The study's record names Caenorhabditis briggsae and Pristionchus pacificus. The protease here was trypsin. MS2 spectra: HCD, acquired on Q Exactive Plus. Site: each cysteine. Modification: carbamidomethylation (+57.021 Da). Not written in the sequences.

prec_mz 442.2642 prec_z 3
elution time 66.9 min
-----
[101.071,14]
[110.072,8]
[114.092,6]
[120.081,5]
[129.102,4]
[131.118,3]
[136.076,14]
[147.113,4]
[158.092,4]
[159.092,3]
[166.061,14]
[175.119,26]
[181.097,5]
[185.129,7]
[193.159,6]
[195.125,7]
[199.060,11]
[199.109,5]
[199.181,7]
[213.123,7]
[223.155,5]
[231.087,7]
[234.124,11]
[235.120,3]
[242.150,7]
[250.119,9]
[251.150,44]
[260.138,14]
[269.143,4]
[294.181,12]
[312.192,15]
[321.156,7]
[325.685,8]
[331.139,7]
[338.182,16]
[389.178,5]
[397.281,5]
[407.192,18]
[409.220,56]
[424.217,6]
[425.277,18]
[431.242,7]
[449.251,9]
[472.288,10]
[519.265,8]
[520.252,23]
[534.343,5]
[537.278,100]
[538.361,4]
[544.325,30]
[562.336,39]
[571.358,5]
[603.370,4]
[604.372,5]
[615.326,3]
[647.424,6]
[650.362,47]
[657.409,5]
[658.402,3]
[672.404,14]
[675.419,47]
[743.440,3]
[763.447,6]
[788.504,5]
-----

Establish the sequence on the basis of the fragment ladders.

The precursor m/z of 442.2642 at charge 3+ translates to a neutral mass of 1323.771 Da.

Series: y; read from: C-terminus; start: water plus a proton (19.018):
y1 175.119: +156.101 = R
y2 338.182: +163.063 = Y
y3 409.220: +71.038 = A
y4 537.278: +128.058 = Q
y5 650.362: +113.084 = L/I
y6 763.447: +113.085 = L/I
Beyond the last y ion, up to the whole peptide (MH+): 561.33 = a gap, left open

b series, N-terminal end first, starting from the mass of a proton (1.007):
b2 251.150: +250.143 = a gap that may be H + L/I (this step gives no order)
b4 449.251: +198.101 = a gap that may be P + T (this step gives no order)
b5 562.336: +113.085 = L/I
b6 675.419: +113.083 = L/I
b7 788.504: +113.085 = L/I

What the steps support is [250.143][198.101]LLLQAYR; they leave the rest open. Mass does not tell L from I, so L stands for either.

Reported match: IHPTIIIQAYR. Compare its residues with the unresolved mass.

250.143 Da is IH, whose residues add up to 250.143.
198.101 Da is PT, whose residues add up to 198.100.
The whole peptide comes to 1323.766 Da, against 1323.771 measured.

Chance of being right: 0.99
Ions assigned:
101.071 imm Q
110.072 imm H
136.076 imm Y
158.092 y1-NH3+
175.119 y1+
181.097 int PT-H2O
199.109 int PT
223.155 a2+
235.120 int HP
242.150 int IQ
251.150 b2+
269.143 y4++
294.181 int PTI-H2O
312.192 int PTI
321.156 y2-NH3+
325.685 y5++
338.182 y2+
409.220 y3+
425.277 int PTII
431.242 b4-H2O+
449.251 b4+
519.265 y4-H2O+
520.252 y4-NH3+
534.343 a5+
537.278 y4+
538.361 int PTIII
544.325 b5-H2O+
562.336 b5+
647.424 a6+
650.362 y5+
657.409 b6-H2O+
675.419 b6+
763.447 y6+
788.504 b7+